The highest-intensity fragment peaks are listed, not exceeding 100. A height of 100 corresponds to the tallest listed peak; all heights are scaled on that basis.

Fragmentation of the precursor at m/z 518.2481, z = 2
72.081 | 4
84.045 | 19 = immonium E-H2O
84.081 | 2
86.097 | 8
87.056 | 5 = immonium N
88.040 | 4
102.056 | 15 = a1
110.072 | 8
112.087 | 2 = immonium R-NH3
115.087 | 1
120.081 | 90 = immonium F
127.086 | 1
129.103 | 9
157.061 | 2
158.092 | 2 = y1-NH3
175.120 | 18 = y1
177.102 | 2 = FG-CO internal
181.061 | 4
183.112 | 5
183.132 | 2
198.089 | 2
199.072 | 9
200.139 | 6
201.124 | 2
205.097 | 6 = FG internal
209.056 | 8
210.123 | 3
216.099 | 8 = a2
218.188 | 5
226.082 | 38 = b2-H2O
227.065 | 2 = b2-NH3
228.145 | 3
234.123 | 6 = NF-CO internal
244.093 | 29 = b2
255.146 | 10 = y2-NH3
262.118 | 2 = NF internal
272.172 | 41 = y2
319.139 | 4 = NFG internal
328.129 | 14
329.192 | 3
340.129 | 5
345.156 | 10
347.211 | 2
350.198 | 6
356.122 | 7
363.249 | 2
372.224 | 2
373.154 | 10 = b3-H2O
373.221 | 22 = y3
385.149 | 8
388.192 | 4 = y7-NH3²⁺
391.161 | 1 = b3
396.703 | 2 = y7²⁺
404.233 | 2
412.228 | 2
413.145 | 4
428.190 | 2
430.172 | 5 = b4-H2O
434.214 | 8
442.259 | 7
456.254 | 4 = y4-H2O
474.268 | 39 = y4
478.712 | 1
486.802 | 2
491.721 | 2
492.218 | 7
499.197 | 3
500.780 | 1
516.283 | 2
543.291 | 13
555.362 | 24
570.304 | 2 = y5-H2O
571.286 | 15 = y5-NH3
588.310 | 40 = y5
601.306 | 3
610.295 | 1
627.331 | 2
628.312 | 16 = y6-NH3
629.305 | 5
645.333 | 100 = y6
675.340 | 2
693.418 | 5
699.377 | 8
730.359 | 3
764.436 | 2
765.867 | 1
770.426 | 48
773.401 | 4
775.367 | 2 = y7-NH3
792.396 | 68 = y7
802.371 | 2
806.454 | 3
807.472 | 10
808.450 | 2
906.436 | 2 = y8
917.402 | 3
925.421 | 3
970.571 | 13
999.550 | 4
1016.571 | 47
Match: ENFGNTTPR
Confidence in the match: 0.99
Elemental formula: C43H66N14O16; Calculated mass: 1034.4781 Da; Precursor mass error: +3.4 ppm; Source protein: Nuclear pore complex protein Nup107 (NUP107, P57740); Species: Homo sapiens; Order taken from the database: none

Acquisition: Derived from Homo sapiens. The sample: extract: MHC class I immunoprecipitated peptides. The analysis was done without digesting the sample with a protease. Analysis was carried out on orbitrap.